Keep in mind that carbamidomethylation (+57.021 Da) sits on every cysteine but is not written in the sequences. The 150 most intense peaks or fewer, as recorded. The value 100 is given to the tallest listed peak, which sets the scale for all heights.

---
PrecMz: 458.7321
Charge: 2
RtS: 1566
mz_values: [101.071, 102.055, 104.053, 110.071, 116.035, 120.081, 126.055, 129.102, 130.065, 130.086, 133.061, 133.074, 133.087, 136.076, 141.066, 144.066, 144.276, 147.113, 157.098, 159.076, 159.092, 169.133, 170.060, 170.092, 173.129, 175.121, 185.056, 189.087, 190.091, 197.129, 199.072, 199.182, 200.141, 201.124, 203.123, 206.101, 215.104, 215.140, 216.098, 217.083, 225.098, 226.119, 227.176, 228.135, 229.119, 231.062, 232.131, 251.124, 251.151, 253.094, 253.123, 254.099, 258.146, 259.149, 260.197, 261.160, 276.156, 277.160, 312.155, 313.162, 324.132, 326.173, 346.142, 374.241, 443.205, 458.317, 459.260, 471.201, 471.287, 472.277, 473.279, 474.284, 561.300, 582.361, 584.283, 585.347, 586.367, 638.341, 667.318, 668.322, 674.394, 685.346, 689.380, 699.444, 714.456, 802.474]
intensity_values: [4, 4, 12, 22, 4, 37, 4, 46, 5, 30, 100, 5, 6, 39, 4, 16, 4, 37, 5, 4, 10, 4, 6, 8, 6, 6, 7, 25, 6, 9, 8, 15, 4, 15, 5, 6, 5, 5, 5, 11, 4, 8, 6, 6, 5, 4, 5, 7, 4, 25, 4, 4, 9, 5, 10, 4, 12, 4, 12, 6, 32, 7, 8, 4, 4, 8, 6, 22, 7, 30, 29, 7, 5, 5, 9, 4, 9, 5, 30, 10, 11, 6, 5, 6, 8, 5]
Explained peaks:
* 133.061 = y1 +N
* 232.131 = y2 +V
* 253.094 = b2 +DH
* 324.132 = b3 +A
* 471.201 = b4 +F
* 584.283 = b5 +L
* 116.035 = y1-NH3
* 215.104 = y2-NH3
* 667.318 = b6-H2O
* 225.098 = a2
* 443.205 = a4
* 110.071 = imm H
* 120.081 = imm F
* 254.099 = b2 isotope
* 668.322 = b6-H2O isotope
Proposed peptide: DHAFLTVN
P(correct): 99%
PTMs: none | Calculated monoisotopic mass: 915.4450 Da | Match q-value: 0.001 | Precursor neutral mass: 915.450 Da | Residues whose order the peaks leave open: D1-H2

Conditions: Sample details: organism: Plasmodium falciparum; strain: NF54; extract: streptavidin pull-down of biotinylated proteins; method: nanoLC-MS/MS Orbitrap Exploris 480 DDA positive mode. enzyme=trypsin. MS/MS fragmentation: HCD.